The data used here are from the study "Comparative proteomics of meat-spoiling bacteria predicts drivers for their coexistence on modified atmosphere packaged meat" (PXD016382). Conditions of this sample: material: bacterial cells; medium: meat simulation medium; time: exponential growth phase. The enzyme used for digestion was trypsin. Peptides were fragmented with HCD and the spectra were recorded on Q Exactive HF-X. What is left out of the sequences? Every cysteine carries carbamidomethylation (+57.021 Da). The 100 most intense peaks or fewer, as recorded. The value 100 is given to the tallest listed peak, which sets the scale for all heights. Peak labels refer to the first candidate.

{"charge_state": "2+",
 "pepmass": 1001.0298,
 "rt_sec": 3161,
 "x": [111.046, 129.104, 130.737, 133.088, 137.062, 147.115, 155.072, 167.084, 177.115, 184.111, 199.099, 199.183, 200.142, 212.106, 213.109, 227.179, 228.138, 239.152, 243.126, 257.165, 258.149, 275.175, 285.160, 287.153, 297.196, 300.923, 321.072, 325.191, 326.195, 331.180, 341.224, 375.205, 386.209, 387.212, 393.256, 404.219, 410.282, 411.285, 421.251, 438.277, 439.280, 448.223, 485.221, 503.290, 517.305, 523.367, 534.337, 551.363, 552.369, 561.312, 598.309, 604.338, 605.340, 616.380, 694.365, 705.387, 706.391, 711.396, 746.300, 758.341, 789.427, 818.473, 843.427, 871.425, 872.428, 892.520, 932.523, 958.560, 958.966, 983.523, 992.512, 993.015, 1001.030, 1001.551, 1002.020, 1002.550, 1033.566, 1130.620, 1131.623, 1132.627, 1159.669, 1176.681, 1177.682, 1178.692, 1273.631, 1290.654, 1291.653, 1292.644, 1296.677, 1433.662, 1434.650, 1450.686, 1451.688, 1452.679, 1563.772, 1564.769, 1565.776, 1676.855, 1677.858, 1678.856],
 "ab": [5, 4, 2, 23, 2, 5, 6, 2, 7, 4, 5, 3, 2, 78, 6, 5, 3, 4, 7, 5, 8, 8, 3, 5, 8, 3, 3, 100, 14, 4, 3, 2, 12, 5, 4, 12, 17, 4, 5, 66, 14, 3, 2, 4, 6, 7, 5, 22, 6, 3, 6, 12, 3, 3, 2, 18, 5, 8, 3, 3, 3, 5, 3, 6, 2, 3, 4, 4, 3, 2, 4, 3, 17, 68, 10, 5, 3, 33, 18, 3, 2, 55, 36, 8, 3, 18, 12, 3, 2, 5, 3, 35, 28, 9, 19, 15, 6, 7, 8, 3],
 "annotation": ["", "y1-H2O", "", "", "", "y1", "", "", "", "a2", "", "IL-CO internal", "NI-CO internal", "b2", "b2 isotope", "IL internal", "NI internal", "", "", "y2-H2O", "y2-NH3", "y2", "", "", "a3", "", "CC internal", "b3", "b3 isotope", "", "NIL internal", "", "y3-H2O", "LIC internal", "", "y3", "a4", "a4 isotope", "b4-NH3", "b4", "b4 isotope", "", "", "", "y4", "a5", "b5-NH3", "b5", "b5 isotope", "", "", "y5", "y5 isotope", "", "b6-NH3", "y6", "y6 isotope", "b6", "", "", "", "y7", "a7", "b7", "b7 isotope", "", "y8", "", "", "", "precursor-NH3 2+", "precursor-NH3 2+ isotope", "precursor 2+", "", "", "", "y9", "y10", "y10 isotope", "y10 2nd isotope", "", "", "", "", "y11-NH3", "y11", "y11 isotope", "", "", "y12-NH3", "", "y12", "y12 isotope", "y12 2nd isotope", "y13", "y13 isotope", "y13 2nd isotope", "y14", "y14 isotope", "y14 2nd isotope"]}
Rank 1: PNILICCPTNITSIEQK (confidence 99%)
Calculated monoisotopic mass: 2000.0071 Da
Cleavages seen: 15 of 16
Observed mass: 2000.045 Da
Residues the ladder does not order: P1-N2